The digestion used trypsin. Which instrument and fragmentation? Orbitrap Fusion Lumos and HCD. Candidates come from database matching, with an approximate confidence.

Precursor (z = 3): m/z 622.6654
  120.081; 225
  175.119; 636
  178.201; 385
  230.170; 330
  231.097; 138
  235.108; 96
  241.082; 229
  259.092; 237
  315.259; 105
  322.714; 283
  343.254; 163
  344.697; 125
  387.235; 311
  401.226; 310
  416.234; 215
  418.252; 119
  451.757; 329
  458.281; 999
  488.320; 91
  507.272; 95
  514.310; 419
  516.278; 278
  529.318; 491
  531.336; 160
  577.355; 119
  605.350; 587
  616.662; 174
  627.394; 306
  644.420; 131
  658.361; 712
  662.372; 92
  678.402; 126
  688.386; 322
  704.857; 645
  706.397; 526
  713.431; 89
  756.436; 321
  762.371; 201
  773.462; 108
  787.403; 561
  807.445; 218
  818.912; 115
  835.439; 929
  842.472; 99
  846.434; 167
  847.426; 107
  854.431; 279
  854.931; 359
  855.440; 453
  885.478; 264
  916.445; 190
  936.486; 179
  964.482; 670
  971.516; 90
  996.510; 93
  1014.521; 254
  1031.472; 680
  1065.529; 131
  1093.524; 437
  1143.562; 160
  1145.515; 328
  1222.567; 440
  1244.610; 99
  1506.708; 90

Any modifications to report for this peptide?
Yes, modified as follows: a TMT 6/10/11-plex tag on the N-terminus.

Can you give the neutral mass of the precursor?
Applying (m/z − 1.00728) × 3 yields 1864.974 Da.

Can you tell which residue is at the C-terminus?
Arginine (R).

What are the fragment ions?
- 175.119: y1 +R
- 418.252: y3 +SR
- 531.336: y4 +L
- 644.420: y5 +L
- 322.714: y5^2
- 773.462: y6 +E
- 387.235: y6^2
- 451.757: y7^2 +E
- 516.278: y8^2 +E
- 704.857: y11^2 +FTE
- 762.371: y12^2 +D
- 343.254: b1 +[+229.1629]-L
- 458.281: b2 +D
- 605.350: b3 +F
- 706.397: b4 +T
- 835.439: b5 +E
- 964.482: b6 +E
- 1093.524: b7 +E
- 1222.567: b8 +E
- 846.434: b12^2
- 401.226: y3-17
- 514.310: y4-17
- 627.394: y5-17
- 756.436: y6-17
- 885.478: y7-17
- 1014.521: y8-17
- 507.272: y8-18^2
- 1143.562: y9-17
- 1244.610: y10-17
- 1506.708: y12-17
- 688.386: b4-18
- 315.259: a1
- 577.355: a3
- 678.402: a4
- 807.445: a5
- 936.486: a6
- 1065.529: a7
- 616.662: precursor-18^3
- 231.097: internal TE
- 241.082: internal EE-18
- 259.092: internal EE
- 120.081: F immonium
- 230.170: tag ion

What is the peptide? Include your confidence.
  [+229.1629]-LDFTEEEELLSRR	very strong, 99%

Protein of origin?
Acylcarnitine hydrolase (Ces2c, Q91WG0), residues 476 to 488.

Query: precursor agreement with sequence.
The deviation from the calculated m/z of 622.6651 is +0.5 ppm.

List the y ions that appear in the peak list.
y1, y3, y4, y5, y6, y7, y8, y11 and y12.

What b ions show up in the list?
b1, b2, b3, b4, b5, b6, b7, b8 and b12.